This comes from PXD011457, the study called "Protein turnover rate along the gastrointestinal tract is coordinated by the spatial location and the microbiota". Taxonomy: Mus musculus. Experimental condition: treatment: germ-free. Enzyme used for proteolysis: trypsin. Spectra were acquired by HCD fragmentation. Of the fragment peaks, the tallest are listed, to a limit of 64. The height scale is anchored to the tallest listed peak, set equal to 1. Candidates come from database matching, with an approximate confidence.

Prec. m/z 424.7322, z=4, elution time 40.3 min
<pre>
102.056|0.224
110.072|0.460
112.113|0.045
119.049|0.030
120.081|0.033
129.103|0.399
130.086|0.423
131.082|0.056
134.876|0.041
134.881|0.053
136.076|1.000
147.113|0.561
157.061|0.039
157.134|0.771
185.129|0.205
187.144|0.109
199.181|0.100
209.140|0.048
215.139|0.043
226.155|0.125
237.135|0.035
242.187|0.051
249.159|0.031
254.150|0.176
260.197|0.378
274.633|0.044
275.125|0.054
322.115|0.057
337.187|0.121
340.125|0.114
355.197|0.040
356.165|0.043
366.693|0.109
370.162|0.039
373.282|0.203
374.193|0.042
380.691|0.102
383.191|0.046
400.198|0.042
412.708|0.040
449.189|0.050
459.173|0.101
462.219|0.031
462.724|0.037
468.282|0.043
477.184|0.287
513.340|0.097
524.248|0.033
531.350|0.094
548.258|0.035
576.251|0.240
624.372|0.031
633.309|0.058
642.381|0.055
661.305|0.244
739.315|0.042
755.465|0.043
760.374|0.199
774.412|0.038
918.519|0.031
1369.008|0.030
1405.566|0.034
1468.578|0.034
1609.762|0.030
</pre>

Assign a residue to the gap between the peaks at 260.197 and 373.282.
The step is 113.085; leucine or isoleucine (L/I) has residue mass 113.084 and matches it.

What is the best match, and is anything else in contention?
ALSDHHVYLEGTLLK, almost certain

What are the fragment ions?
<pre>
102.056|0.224 E immonium
110.072|0.460 H immonium
112.113|0.045 n/a
119.049|0.030 n/a
120.081|0.033 n/a
129.103|0.399 y1-H2O
130.086|0.423 y1-NH3
131.082|0.056 n/a
134.876|0.041 n/a
134.881|0.053 n/a
136.076|1.000 Y immonium
147.113|0.561 y1
157.061|0.039 n/a
157.134|0.771 a2
185.129|0.205 b2
187.144|0.109 y3++
199.181|0.100 n/a
209.140|0.048 internal HV-CO
215.139|0.043 internal TL
226.155|0.125 n/a
237.135|0.035 internal HV
242.187|0.051 y2-H2O
249.159|0.031 n/a
254.150|0.176 b3-H2O
260.197|0.378 y2
274.633|0.044 n/a
275.125|0.054 internal HH
322.115|0.057 internal SDH-H2O
337.187|0.121 n/a
340.125|0.114 internal SDH
355.197|0.040 n/a
356.165|0.043 n/a
366.693|0.109 n/a
370.162|0.039 n/a
373.282|0.203 y3
374.193|0.042 internal HHV
380.691|0.102 b7++
383.191|0.046 n/a
400.198|0.042 internal HVY
412.708|0.040 n/a
449.189|0.050 n/a
459.173|0.101 n/a
462.219|0.031 b8++
462.724|0.037 n/a
468.282|0.043 n/a
477.184|0.287 internal SDHH
513.340|0.097 y5-H2O
524.248|0.033 b5
531.350|0.094 y5
548.258|0.035 n/a
576.251|0.240 n/a
624.372|0.031 n/a
633.309|0.058 a6
642.381|0.055 y6-H2O
661.305|0.244 b6
739.315|0.042 n/a
755.465|0.043 y7-H2O
760.374|0.199 b7
774.412|0.038 n/a
918.519|0.031 n/a
1369.008|0.030 n/a
1405.566|0.034 n/a
1468.578|0.034 n/a
1609.762|0.030 n/a
</pre>

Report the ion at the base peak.
At m/z 136.076: Y immonium, corresponding to the immonium ion of tyrosine.